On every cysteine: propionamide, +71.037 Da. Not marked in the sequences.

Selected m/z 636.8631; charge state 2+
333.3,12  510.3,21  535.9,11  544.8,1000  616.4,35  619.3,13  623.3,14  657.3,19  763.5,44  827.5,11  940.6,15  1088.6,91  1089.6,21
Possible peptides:
  ALPDIFGLLGEK, probability 90%
Modified residues: none
Formula: C60H97N13O17
Precursor error: -0.7 ppm
Matched intensity: 96%
Backbone bonds with an ion: 5 of 11
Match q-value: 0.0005
Residues whose order the peaks leave open: A1-L2, P3-I5, G7-L8, G10-K12
Assignments:
* 510.3 = b5
* 544.8 = y10²⁺
* 616.4 = y6
* 657.3 = b6
* 763.5 = y7
* 827.5 = b8
* 940.6 = b9
* 1088.6 = y10
* 1089.6 = y10 13C

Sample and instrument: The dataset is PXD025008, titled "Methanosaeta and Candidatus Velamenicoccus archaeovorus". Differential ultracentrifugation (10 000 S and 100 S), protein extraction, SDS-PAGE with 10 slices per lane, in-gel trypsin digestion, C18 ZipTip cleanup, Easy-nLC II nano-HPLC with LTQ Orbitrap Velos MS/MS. Conditions of this sample: run type: fraction series; organism: Methanosaeta and Candidatus Velamenicoccus archaeovorus (enrichment culture); material: cells; medium: methanogenic medium with limonene as carbon source; extract: 10 000 S pellet (10kS cells); fraction: gel slice 10. Protease used: trypsin. Recorded with CID fragmentation (instrument: LTQ Orbitrap Velos). Low-resolution MS/MS; allow 0.5 m/z on fragment masses.